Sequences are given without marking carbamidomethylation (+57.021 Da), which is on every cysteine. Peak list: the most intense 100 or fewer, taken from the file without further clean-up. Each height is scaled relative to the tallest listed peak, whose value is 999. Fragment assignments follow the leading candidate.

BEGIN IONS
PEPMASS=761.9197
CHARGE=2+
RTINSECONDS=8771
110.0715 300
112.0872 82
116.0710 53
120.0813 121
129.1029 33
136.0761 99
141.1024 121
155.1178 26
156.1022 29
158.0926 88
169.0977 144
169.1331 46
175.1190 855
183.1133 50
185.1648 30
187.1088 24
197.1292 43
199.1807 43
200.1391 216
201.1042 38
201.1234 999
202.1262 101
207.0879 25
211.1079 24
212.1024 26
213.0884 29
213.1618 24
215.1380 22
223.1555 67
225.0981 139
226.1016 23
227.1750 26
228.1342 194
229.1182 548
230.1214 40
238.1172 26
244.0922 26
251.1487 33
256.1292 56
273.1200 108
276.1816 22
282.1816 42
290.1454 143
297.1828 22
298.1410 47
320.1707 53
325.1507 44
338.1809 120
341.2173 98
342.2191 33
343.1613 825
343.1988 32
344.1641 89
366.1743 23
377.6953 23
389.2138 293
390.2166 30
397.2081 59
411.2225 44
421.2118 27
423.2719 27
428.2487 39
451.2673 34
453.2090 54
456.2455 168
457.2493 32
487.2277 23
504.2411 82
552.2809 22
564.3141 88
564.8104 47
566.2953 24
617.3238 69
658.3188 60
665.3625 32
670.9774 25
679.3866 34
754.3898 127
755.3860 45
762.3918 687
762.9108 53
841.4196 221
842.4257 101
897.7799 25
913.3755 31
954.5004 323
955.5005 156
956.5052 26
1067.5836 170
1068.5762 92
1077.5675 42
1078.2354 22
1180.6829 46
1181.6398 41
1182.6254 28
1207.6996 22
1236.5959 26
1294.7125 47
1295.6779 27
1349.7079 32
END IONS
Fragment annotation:
175.1190 → y1
290.1454 → y2
389.2138 → y3
504.2411 → y4
617.3238 → y5
754.3898 → y6
377.6953 → y6(2+)
841.4196 → y7
421.2118 → y7(2+)
954.5004 → y8
1067.5836 → y9
1294.7125 → y11
229.1182 → b2
343.1613 → b3
456.2455 → b4
158.0926 → y1-17
273.1200 → y2-17
211.1079 → b2-18
325.1507 → b3-18
201.1234 → a2
428.2487 → a4
199.1807 → LI-28 internal
200.1391 → IN-28 internal
207.0879 → SH-18 internal
223.1555 → HI-28 internal
225.0981 → SH internal
227.1750 → LI internal
228.1342 → IN internal
251.1487 → HI internal
320.1707 → LSH-18 internal
338.1809 → LSH internal
341.2173 → INL internal
366.1743 → HID internal
451.2673 → ILSH internal
453.2090 → SHID internal
110.0715 → immonium H
112.0872 → immonium R-17
202.1262 → a2 M+1
226.1016 → SH internal M+1
230.1214 → b2 M+1
342.2191 → INL internal M+1
344.1641 → b3 M+1
390.2166 → y3 M+1
457.2493 → b4 M+1
842.4257 → y7 M+1
955.5005 → y8 M+1
956.5052 → y8 M+2
Proposed peptides:
- DINLILSHIDVDR (99%)
Modifications: none; Theoretical neutral mass: 1521.8151 Da; Precursor error: +6.4 ppm; Share of listed intensity explained: 72%; Backbone bonds with an ion: 11 of 12; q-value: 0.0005; Residues whose order the peaks leave open: D1-I2

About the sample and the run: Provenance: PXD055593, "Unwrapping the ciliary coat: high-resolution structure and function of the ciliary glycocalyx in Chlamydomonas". The specimen is from Chlamydomonas reinhardtii. Experimental condition: strain: M32; genotype: wild type; material: isolated cilia. Protein digestion was performed with trypsin. Instrument: Q Exactive HF, HCD.